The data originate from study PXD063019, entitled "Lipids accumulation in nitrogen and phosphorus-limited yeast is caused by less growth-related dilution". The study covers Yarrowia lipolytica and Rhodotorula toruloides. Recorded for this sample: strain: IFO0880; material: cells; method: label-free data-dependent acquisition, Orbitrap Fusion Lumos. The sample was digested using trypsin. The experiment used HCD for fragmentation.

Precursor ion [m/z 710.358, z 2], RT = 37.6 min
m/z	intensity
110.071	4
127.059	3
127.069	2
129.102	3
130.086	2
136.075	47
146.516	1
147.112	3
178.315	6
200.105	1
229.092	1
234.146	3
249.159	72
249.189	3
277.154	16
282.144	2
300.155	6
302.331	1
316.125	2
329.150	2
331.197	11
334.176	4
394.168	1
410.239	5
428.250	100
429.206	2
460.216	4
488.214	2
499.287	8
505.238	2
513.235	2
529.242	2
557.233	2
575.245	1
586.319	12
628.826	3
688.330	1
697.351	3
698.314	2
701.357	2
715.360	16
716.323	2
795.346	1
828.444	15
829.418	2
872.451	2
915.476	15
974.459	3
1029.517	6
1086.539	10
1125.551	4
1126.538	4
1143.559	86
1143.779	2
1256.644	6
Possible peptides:
  YLGGNSLESAPPSK	99%
Molecular formula: C62H98N16O22 | Calculated monoisotopic mass: 1418.7042 Da | Intensity explained: 90% | Cleavages seen: 13 of 13 | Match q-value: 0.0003 | Measured neutral mass: 1418.701 Da | Order not fixed by the main ion series: none
Peak annotations: 129.102 y1-H2O; 130.086 y1-NH3; 136.075 imm. Y; 147.112 y1; 229.092 int(GGN); 234.146 y2; 249.159 a2; 277.154 b2; 282.144 int(PPS); 316.125 int(GGNS); 331.197 y3; 334.176 b3; 410.239 y4-H2O; 428.250 y4; 488.214 b5-NH3; 499.287 y5; 505.238 b5; 575.245 b6-NH3; 586.319 y6; 628.826 y13 2+; 688.330 b7-NH3; 697.351 y7-H2O; 701.357 p-H2O 2+; 715.360 y7; 828.444 y8; 915.476 y9; 974.459 b10-H2O; 1029.517 y10; 1086.539 y11; 1125.551 y12-H2O; 1126.538 y12-NH3; 1143.559 y12; 1256.644 y13